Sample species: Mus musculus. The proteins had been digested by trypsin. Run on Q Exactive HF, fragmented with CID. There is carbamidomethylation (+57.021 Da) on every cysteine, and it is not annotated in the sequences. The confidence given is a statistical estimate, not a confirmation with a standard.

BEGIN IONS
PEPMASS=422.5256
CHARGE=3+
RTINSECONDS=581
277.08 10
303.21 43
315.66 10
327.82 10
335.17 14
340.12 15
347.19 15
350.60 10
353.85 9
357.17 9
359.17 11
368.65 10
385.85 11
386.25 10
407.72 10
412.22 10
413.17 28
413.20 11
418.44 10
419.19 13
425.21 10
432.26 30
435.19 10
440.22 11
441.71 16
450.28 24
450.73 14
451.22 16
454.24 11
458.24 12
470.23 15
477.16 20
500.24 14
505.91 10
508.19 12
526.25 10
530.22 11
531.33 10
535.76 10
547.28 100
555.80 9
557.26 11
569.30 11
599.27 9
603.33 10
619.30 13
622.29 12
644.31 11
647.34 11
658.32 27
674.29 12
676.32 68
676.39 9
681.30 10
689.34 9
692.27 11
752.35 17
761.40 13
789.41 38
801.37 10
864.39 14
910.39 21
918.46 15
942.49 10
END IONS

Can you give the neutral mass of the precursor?
1264.555 Da, from (m/z − 1.00728) × 3.

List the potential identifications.
M[+15.9949]EAELEDERK, 99%

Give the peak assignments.
303.21 (y2), 432.26 (y3), 547.28 (y4), 676.32 (y5), 789.41 (y6), 918.46 (y7), 277.08 (b2), 477.16 (b4), 658.32 (y5-H2O), 450.73 (y7-H2O²⁺), 451.22 (y7-NH3²⁺), 526.25 (b5-CH4SO), 530.22 (EDER internal)